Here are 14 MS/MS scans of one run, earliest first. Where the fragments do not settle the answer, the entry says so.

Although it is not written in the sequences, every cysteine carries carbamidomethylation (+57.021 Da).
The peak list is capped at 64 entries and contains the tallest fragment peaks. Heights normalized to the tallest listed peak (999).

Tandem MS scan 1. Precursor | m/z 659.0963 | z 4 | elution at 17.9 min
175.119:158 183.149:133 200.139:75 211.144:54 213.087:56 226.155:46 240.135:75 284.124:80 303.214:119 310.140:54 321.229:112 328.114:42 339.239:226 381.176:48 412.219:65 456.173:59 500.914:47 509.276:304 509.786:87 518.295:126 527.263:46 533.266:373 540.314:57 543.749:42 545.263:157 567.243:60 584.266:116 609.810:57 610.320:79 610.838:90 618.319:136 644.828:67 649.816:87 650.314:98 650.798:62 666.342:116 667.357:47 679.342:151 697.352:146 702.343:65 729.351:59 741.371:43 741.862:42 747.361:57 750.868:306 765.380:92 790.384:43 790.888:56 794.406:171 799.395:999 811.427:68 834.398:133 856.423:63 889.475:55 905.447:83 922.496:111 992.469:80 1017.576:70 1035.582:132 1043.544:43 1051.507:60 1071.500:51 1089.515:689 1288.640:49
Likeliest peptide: KPIPDDQKLPPDAKPSASEGEEKR selected as M+1
How sure: 99%
Calculated monoisotopic mass: 2631.3504 Da
Order taken from the database: K1-P2, P4-D6, A13-K14, S16-A17, G20-E22
Ion assignments:
y1 175.119
y2 303.214
y5 618.319
y6 747.361
y7 834.398
y9 992.469
y10 1089.515
y10++ 545.263
y12 1288.640
y12++ 644.828
y13++ 702.343
y14++ 750.868
y14+++ 500.914
y15++ 799.395
y15+++ 533.266
y21+++ 765.380
b2 226.155
b3 339.239
b6 666.342
b7 794.406
b8 922.496
b9 1035.582
b9++ 518.295
y6-H2O 729.351
y10-H2O 1071.500
y14-H2O++ 741.862
y15-H2O++ 790.384
y15-NH3++ 790.888
b3-H2O 321.229
b9-H2O 1017.576
b9-NH3++ 509.786
internal PI-CO 183.149
internal AK 200.139
internal PI 211.144
internal PD 213.087
internal PDA 284.124
internal PPD 310.140
internal PDD 328.114
internal PPDA 381.176
internal PDAK 412.219
internal PDDQ 456.173
internal PPDAK 509.276
internal PDDQK 584.266
internal PDDQKL 697.352

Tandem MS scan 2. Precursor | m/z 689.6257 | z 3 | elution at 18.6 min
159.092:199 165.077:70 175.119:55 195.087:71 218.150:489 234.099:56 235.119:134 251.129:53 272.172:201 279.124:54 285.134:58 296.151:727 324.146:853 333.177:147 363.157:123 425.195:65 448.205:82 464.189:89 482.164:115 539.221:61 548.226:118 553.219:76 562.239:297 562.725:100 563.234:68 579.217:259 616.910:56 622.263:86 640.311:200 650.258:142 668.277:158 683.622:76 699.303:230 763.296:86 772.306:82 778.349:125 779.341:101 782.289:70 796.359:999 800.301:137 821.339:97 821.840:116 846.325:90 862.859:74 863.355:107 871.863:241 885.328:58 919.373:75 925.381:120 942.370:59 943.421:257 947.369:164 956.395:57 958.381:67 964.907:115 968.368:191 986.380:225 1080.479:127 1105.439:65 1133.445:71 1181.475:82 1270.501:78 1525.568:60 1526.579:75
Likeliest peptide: HWTGADCGTHFPHNDDAK selected as M+1
How sure: 99%
Calculated monoisotopic mass: 2064.8497 Da
Order taken from the database: G4-D6, C7-G8, A17-K18
Ion assignments:
y2 218.150
y3 333.177
y4 448.205
y5 562.239
y6 699.303
y7 796.359
y8 943.421
y9 1080.479
y15++ 821.339
y16++ 871.863
y17++ 964.907
b2 324.146
b3 425.195
b6 668.277
b8 885.328
b9 986.380
b11 1270.501
y7-H2O 778.349
y7-NH3 779.341
y16-H2O++ 862.859
y16-NH3++ 863.355
y17-NH3++ 956.395
b6-H2O 650.258
b9-H2O 968.368
b10-H2O 1105.439
b10-H2O++ 553.219
a2 296.151
a9 958.381
precursor-NH3+++ 683.622
internal PH 235.119
internal HF 285.134
internal PHND 464.189
internal HNDD 482.164
internal PHNDD 579.217
W immonium 159.092
y15++ iso1 821.840

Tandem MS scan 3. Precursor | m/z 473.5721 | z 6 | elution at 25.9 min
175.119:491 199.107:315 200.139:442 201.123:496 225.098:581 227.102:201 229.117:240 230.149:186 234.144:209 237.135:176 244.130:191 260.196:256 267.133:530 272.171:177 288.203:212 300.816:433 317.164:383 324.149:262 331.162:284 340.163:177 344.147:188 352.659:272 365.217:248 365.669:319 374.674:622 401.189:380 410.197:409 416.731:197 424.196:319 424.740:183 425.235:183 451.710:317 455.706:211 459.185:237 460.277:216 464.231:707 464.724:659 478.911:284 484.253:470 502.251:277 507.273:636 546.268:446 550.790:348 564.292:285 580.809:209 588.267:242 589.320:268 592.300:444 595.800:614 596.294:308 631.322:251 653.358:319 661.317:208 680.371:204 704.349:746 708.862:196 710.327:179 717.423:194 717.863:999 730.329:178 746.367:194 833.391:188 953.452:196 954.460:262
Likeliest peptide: SHSPTHTPTPETKPPTEDELHQQIK selected as M+1
How sure: 55%
Ion assignments:
y2 260.196
y12++ 717.863
y12+++ 478.911
b2 225.098
b6++ 324.149
b7++ 374.674
y12-H2O++ 708.862
b7-H2O 730.329
b7-H2O++ 365.669
internal THT 340.163

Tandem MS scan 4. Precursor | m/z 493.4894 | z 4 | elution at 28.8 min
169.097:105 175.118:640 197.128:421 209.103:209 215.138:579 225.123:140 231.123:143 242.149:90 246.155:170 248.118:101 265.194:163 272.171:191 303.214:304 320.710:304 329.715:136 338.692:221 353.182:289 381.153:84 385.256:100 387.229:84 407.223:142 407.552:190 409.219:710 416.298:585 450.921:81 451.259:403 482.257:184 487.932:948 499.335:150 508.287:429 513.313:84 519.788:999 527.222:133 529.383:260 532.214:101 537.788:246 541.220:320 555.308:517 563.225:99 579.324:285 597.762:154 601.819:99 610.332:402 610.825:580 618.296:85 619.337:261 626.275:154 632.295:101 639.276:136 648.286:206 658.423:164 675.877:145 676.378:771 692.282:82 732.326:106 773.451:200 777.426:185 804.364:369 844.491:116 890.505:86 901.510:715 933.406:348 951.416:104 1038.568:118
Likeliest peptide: KHNN(+0.98)CMASHLTPAVYAR
How sure: 50%
Next best: KHN(+0.98)NCMASHLTPAVYAR - 45%
Ion assignments (first sequence):
y1 175.118
y2 246.155
y3 409.219
y4 508.287
y5 579.324
y6 676.378
y6++ 338.692
y7 777.426
y8 890.505
b4++ 248.118
b9++ 541.220
b10++ 597.762
b11++ 648.286
b13++ 732.326
b9-H2O++ 532.214
b11-H2O++ 639.276

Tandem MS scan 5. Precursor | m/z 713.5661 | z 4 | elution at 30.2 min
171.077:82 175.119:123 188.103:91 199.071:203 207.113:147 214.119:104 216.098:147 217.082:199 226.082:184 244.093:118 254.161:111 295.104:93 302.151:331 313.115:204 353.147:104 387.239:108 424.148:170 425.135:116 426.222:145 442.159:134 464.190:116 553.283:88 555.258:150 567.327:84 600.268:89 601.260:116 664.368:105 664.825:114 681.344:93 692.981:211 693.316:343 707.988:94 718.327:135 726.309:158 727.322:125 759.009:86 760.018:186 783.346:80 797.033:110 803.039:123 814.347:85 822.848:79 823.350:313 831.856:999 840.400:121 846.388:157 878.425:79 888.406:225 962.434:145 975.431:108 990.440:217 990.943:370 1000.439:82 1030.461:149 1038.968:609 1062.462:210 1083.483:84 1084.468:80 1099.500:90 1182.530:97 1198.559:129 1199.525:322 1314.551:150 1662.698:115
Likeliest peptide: ENSEVNTPGFLPNHDHSEQYEHNR selected as M+1
How sure: 60%
Next best: ENSEVN(+0.98)TPGFLPNHDHSEQYEHNR - 35%
Ion assignments (first sequence):
y1 175.119
y3 426.222
y5 718.327
y6 846.388
y7 975.431
y8 1062.462
y9 1199.525
y9++ 600.268
y10 1314.551
y11++ 726.309
y13 1662.698
y13++ 831.856
y14++ 888.406
y16++ 990.440
y17++ 1038.968
y17+++ 692.981
b2 244.093
y13-H2O++ 822.848
y13-NH3++ 823.350
y17-NH3++ 1030.461
b2-H2O 226.082
b3-H2O 313.115
b4-H2O 442.159
a2 216.098
internal SE-H2O 199.071
internal VN 214.119
internal SE 217.082
internal PGF 302.151
internal PNHD 464.190
y17+++ iso1 693.316
y16++ iso1 990.943

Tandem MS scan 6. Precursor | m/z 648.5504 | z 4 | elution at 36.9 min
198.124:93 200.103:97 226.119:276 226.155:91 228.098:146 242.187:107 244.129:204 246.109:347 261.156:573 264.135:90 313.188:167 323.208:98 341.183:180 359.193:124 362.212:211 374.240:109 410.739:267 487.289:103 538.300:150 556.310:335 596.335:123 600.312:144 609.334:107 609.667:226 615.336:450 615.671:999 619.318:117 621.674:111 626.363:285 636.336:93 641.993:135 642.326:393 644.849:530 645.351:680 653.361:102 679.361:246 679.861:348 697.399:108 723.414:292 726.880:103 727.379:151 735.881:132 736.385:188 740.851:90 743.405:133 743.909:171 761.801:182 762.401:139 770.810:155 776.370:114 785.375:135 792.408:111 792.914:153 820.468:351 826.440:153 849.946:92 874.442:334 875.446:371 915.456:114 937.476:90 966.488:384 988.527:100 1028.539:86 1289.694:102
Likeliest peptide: DCYKEEEHFSQSMVPPPKPER selected as M+1
How sure: 60%
Ion assignments:
y5 626.363
y6 723.414
y6++ 362.212
y7 820.468
y7++ 410.739
b12++ 770.810
y5-NH3 609.334
y15-H2O++ 874.442
b12-H2O++ 761.801

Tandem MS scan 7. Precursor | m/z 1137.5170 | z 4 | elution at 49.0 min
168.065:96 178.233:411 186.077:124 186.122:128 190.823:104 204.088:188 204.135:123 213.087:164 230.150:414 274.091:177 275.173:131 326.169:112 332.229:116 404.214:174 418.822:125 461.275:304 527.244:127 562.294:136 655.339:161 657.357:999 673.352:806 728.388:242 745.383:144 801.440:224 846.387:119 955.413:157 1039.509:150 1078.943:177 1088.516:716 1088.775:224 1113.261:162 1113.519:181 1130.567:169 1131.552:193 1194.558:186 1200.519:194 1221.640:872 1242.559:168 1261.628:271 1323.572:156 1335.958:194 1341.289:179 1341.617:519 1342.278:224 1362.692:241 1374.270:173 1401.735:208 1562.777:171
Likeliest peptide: unidentified

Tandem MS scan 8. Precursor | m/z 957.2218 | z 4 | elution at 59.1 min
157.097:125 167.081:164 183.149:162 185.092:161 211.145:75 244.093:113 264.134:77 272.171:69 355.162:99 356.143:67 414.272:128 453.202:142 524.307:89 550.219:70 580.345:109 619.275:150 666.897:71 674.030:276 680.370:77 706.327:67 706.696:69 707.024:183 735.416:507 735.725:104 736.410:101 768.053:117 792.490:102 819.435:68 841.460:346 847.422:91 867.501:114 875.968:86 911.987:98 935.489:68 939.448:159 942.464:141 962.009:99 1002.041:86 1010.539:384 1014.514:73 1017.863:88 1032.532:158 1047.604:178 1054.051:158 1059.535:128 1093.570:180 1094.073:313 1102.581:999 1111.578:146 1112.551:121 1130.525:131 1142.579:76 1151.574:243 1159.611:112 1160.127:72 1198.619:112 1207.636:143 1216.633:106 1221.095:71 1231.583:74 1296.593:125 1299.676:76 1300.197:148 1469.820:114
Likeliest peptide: IAKTPS(+79.97)PPEEPSPLPSPTAS(+79.97)PN(+0.98)HTLAPASPAPVRPR
How sure: 90%
Calculated monoisotopic mass: 3824.8540 Da
Mass error: +1.1 ppm
Order taken from the database: I1-T4, P5-E9, P11-P13, P15-S16, P17-S20, P21-N22, T24-A26, P27-S29, P30-R34, P35-R36
Ion assignments:
y2 272.171
y7 792.490
y10 1047.604
y10++ 524.307
y13++ 666.897
y14 1469.820
y14++ 735.416
y16++ 841.460
y20++ 1059.535
y20+++ 706.696
y22++ 1151.574
y22+++ 768.053
y27+++ 942.464
b4 414.272
b10 1130.525
b13++ 706.327
y17-H3PO4++ 875.968
y19-H3PO4++ 962.009
y20-H3PO4++ 1010.539
y21-H3PO4++ 1054.051
y22-H3PO4++ 1102.581
y22-H2O++ 1142.579
y24-H3PO4++ 1207.636
y26-H3PO4++ 1299.676
b6-H3PO4 580.345
b10-H3PO4 1032.532
b12-H3PO4 1216.633
b12-H2O 1296.593
internal PS-CO 157.097
internal PS-H2O 167.081
internal PL-CO 183.149
internal PS 185.092
internal PL 211.145
internal PEE 356.143
internal PPEE 453.202

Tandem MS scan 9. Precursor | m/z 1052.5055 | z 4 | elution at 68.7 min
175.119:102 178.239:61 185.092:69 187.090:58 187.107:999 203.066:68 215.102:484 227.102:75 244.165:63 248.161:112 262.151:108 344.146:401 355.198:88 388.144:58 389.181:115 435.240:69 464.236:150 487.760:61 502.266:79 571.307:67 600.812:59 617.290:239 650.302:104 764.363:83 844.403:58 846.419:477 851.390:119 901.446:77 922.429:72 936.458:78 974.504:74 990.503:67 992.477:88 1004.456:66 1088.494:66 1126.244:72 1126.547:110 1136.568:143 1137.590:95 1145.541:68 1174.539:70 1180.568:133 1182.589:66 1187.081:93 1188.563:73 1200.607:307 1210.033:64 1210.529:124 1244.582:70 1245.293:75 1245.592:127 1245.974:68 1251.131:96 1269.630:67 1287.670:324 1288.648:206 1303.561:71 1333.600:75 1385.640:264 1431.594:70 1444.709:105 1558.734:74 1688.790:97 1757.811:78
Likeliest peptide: DVEMGNSVIEENEMKKPYQLIAQDNEPEKPVADSETK selected as M+2
How sure: 40%
Next best: DVEMGNSVIEENEMKKPYQLIAQDN(+0.98)EPEKPVADSETK selected as M+1 - 15%; DVEMGNSVIEENEMKKPYQ(+0.98)LIAQDNEPEKPVADSETK selected as M+1 - 15%; DVEMGNSVIEENEMKKPYQLIAQ(+0.98)DNEPEKPVADSETK selected as M+1 - 10%
Ion assignments (first sequence):
y2 248.161
y4 464.236
y6 650.302
y8 846.419
y9 974.504
y9++ 487.760
y11 1200.607
y11++ 600.812
y14 1558.734
y16 1757.811
y25++ 1444.709
b2 215.102
b3 344.146
y11-H2O 1182.589
b22-H2O++ 1251.131
a2 187.107
internal DS 203.066
internal EP 227.102
internal PEK 355.198
internal PYQ 389.181
internal PYQL 502.266

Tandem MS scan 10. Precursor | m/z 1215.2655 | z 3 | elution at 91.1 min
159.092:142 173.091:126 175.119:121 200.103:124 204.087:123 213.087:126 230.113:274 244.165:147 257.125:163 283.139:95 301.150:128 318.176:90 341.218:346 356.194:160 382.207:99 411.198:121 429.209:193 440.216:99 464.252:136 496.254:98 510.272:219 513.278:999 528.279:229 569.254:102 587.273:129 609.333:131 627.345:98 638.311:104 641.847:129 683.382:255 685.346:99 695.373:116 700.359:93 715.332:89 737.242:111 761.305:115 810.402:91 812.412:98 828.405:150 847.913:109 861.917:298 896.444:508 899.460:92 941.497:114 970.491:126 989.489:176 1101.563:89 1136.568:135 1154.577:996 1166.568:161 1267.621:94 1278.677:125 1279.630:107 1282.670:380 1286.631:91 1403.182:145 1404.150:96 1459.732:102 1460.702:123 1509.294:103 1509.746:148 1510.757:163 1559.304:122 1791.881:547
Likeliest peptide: TAGAQVVLTDQELQLWPS(+79.97)DLDKPSASEGLPPGSR selected as M+1
How sure: 99%
Calculated monoisotopic mass: 3641.7614 Da
Order taken from the database: T1-A2, L8-D21, P23-S24, S26-E27, G28-L29, P30-S33
Ion assignments:
y1 175.119
y5 513.278
y7 683.382
y9 899.460
y10 970.491
y12 1154.577
y13 1282.670
y13++ 641.847
b2 173.091
b3 230.113
b4 301.150
b5 429.209
b6 528.279
b7 627.345
y4-NH3++ 200.103
y5-NH3 496.254
y12-H2O 1136.568
y17-H3PO4++ 847.913
y18-H3PO4 1791.881
y18-H3PO4++ 896.444
y19-H3PO4++ 989.489
y26-H3PO4++ 1403.182
y27-H3PO4++ 1459.732
b4-H2O 283.139
b5-H2O 411.198
b6-H2O 510.272
b7-H2O 609.333
internal GAQ 257.125
internal GAQV 356.194
W immonium 159.092

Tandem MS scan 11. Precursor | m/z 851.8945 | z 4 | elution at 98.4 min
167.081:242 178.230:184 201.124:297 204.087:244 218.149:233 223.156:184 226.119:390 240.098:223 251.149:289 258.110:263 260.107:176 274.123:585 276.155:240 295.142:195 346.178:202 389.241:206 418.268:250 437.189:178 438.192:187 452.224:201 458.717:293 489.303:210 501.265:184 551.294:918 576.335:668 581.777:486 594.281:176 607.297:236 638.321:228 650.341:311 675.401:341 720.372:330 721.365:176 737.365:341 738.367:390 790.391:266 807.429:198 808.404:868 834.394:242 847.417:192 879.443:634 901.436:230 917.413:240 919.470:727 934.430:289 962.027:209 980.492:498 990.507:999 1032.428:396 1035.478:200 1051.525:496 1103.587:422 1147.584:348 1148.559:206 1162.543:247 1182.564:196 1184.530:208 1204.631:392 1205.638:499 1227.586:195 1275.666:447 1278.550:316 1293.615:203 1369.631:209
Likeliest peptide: HLSNVSS(+79.97)TGSIDMVDS(+79.97)PQLATLADEVSASLAK selected as M+1
How sure: 35%
Next best: HLSNVSSTGS(+79.97)IDMVDS(+79.97)PQLATLADEVSASLAK selected as M+1 - 20%; HLSNVSS(+79.97)TGS(+79.97)IDMVDSPQLATLADEVSASLAK selected as M+1 - 15%; HLSNVSST(+79.97)GSIDMVDS(+79.97)PQLATLADEVSASLAK selected as M+1 - 15%
Ion assignments (first sequence):
y2 218.149
y4 418.268
y5 489.303
y6 576.335
y7 675.401
y9 919.470
y10 990.507
y11 1103.587
y12 1204.631
y13 1275.666
y16++ 807.429
b2 251.149
b4 452.224
b5 551.294
b5++ 276.155
b6 638.321
b12 1278.550
y2-NH3 201.124
b8-H3PO4 808.404
b10-H2O 1032.428
a2 223.156
internal PQ 226.119
y12 iso1 1205.638

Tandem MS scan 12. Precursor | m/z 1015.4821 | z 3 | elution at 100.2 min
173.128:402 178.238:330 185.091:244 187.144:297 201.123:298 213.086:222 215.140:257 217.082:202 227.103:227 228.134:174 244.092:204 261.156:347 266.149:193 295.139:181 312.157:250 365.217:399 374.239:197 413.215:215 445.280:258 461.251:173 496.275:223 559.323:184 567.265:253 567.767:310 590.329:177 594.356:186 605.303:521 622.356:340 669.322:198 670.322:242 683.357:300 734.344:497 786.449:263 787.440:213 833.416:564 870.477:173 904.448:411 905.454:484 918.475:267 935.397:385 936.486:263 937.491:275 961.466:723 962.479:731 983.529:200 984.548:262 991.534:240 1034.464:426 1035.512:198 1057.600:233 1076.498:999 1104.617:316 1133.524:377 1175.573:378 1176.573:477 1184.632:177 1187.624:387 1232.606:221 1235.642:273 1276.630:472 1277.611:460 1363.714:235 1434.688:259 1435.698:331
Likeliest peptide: SPS(+79.97)QSSLPAVVVETFSATVN(+0.98)GAVEGSAGTGR selected as M+1
How sure: 90%
Calculated monoisotopic mass: 3042.4183 Da
Order taken from the database: S1-P2, S3-A9, E13-F15, S16-A17, G25-S26, A27-R31
Ion assignments:
y5 461.251
y7 605.303
y8 734.344
y9 833.416
y10 904.448
y11 961.466
y12 1076.498
y13 1175.573
y14 1276.630
y16 1434.688
b2 185.091
b9 935.397
b10 1034.464
b11 1133.524
b12 1232.606
b7-H3PO4 669.322
b10-H3PO4 936.486
internal GAV 228.134
internal N(+0.98)GA 244.092
b7-H3PO4 iso1 670.322
y10 iso1 905.454
b10-H3PO4 iso1 937.491
y13 iso1 1176.573
y16 iso1 1435.698

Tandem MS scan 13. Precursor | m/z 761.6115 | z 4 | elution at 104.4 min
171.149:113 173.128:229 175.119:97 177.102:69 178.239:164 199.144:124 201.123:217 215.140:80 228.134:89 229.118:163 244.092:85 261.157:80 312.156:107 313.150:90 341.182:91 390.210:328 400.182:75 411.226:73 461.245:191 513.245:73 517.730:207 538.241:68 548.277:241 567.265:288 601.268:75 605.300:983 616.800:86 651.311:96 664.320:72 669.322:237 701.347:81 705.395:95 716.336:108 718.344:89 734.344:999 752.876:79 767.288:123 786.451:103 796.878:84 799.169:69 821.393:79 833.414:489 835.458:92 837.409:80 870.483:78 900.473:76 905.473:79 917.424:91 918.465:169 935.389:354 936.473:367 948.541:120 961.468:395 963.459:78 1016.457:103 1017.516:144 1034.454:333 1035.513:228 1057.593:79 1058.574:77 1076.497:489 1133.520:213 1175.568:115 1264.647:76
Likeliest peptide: SPSQS(+79.97)SLPAVVVETFSATVN(+0.98)GAVEGSAGTGR
How sure: 90%
Calculated monoisotopic mass: 3042.4183 Da
Mass error: -0.5 ppm
Order taken from the database: S1-Q4, S5-L7, P8-A9, V12-T18, G21-A22, G28-G30
Ion assignments:
y1 175.119
y4 390.210
y5 461.245
y6 548.277
y7 605.300
y8 734.344
y9 833.414
y11 961.468
y12 1076.497
y13 1175.568
b4 400.182
b7 767.288
b9 935.389
b10 1034.454
b11 1133.520
y8-H2O 716.336
b7-H3PO4 669.322
b9-H3PO4 837.409
b10-H3PO4 936.473
b10-H2O 1016.457
internal VV-CO 171.149
internal SL-CO 173.128
internal VV 199.144
internal SL 201.123
internal GAV 228.134
internal VE 229.118
internal N(+0.98)GA 244.092
internal PSQ 313.150

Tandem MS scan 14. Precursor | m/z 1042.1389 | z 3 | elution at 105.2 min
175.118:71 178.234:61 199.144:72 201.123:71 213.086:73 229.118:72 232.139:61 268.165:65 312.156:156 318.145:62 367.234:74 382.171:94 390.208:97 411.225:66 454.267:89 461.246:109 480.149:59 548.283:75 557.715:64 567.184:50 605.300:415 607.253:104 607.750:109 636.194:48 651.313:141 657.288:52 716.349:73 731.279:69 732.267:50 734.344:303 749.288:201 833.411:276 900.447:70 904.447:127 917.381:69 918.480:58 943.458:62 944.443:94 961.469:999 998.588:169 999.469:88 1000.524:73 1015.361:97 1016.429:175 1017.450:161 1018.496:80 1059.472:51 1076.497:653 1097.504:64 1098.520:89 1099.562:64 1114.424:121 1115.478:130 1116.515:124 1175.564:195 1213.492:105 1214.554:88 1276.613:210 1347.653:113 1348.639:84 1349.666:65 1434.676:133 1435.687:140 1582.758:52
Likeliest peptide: SPS(+79.97)QSS(+79.97)LPAVVVETFSATVN(+0.98)GAVEGSAGTGR selected as M+1
How sure: 90%
Calculated monoisotopic mass: 3122.3846 Da
Order taken from the database: S1-Q4, S6-A9, V12-F15, G28-T29
Ion assignments:
y1 175.118
y2 232.139
y4 390.208
y5 461.246
y6 548.283
y7 605.300
y8 734.344
y9 833.411
y10 904.447
y11 961.469
y12 1076.497
y13 1175.564
y14 1276.613
y15 1347.653
y16 1434.676
b4 480.149
b5 567.184
b9 1015.361
b10 1114.424
b11 1213.492
y11-H2O 943.458
y11-NH3 944.443
y12-NH3 1059.472
b4-H3PO4 382.171
b7-H3PO4 749.288
b9-H3PO4 917.381
internal VV 199.144
internal TV 201.123
internal VE 229.118
internal PAV 268.165
internal PAVV 367.234
y16 iso1 1435.687

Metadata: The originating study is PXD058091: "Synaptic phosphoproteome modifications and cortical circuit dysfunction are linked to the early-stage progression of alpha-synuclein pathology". The material is from Mus musculus. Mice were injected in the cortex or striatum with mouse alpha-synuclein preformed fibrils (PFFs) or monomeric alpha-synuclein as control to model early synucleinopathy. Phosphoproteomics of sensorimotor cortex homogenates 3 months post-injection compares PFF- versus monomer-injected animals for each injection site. Experimental condition: strain: C57; material: sensorimotor cortex homogenate; treatment: alpha-synuclein preformed fibrils; time: 3 months post-injection; extract: phosphopeptide enrichment (PolyMAC). The protease here was trypsin. Run on Orbitrap Fusion Lumos, fragmented with HCD.